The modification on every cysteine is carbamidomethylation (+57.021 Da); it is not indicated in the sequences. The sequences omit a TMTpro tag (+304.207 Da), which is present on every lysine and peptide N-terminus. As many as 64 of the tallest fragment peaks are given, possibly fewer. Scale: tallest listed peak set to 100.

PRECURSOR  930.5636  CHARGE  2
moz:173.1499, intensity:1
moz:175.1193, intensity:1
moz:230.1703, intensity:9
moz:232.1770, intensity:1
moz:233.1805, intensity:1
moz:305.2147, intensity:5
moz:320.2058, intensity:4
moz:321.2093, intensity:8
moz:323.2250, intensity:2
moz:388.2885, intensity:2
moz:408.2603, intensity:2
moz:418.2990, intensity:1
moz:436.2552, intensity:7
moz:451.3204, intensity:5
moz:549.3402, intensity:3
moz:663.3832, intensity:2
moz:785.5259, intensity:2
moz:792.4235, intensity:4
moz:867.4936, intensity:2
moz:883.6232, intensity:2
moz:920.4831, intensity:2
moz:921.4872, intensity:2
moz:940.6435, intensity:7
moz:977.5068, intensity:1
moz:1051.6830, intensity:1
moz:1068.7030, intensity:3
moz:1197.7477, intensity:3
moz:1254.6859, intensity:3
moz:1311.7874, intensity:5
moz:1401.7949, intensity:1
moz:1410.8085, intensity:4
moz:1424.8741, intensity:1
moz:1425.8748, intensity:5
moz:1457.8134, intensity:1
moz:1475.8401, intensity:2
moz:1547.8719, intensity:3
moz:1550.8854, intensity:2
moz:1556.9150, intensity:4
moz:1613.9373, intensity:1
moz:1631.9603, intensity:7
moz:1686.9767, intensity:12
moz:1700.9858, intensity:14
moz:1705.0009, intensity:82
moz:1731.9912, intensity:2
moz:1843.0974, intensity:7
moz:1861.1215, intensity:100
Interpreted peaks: 436.2552 b1 | 940.6435 y3 | 451.3204 y1 | 305.2147 cleaved tag | 1311.7874 y6 | 792.4235 b4 | 549.3402 b2 | 1197.7477 y5 | 1068.7030 y4 | 921.4872 b5 M+1 | 663.3832 b3 | 920.4831 b5 | 883.6232 y2 | 408.2603 a1 | 1424.8741 y7 | 1051.6830 y4-NH3 | 977.5068 b6
Match: MLNEQGKK (0.90)
Formula: C63[13C]21H145N15[15N]6O22S; Monoisotopic mass: 1859.1120 Da; Backbone bonds with an ion: 7 of 7; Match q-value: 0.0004; Measured neutral mass: 1859.113 Da

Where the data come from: Taxonomy: Python bivittatus. Sample details: material: heart ventricle tissue; mixed: pooled feeding timepoints (TMT multiplex). For digestion, trypsin was used. Instrument = Q Exactive HF-X. Processing: isotope clusters collapsed and converted to charge 1; other peaks left as measured.